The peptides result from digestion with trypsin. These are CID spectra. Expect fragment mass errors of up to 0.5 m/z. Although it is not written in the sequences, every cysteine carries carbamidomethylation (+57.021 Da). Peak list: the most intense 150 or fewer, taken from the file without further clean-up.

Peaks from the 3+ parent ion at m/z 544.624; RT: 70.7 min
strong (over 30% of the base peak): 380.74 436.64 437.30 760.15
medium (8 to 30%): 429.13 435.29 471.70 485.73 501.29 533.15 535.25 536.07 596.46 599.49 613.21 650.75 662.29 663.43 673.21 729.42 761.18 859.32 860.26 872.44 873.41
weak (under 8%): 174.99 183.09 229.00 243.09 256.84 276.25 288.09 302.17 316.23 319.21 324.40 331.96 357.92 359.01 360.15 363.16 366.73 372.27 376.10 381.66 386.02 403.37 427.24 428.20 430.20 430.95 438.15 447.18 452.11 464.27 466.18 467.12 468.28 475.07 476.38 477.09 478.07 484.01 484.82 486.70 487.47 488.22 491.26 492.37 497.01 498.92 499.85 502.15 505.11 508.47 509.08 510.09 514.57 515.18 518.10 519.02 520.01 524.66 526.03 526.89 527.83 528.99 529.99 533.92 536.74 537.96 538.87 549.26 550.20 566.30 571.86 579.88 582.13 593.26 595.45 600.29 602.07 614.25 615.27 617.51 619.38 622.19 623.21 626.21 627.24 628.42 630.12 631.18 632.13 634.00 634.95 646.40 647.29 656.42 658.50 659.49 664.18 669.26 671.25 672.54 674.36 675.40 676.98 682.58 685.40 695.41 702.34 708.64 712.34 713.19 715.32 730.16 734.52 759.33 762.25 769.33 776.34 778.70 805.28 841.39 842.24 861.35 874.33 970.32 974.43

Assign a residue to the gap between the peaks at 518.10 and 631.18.
With a residue mass of 113.08, leucine or isoleucine (L/I) matches the gap of 113.08.

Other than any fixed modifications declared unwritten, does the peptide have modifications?
None.

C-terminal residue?
Arginine, i.e. R.

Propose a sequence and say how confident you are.
#1 NKDCLEPLLNFLR (0.99)

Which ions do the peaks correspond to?
y(1) = 174.99; b(2) = 243.09; y(2) = 288.09; b(6)++ = 380.74; b(7)++ = 429.13; y(3) = 435.29; y(7)++ = 436.64; b(8)++ = 485.73; y(8)++ = 501.29; b(4) = 518.10; b(9)-H2O++ = 533.15; b(10)++ = 599.49; b(5)-H2O = 613.21; b(5) = 631.18; b(5) iso1 = 632.13; y(5) = 662.29; b(11)++ = 673.21; b(12)++ = 729.42; b(6) = 760.15; b(6) iso1 = 761.18; y(7) = 872.44; y(7) iso1 = 873.41

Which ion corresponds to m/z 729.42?
The signal at m/z 729.42 is annotated b(12)++: the first 12 residues (NKDCLEPLLNFL), charge 2+.

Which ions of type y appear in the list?
y1, y2, y3, y5, y7 and y8.

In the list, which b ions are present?
b2, b4, b5, b6, b7, b8, b10, b11 and b12.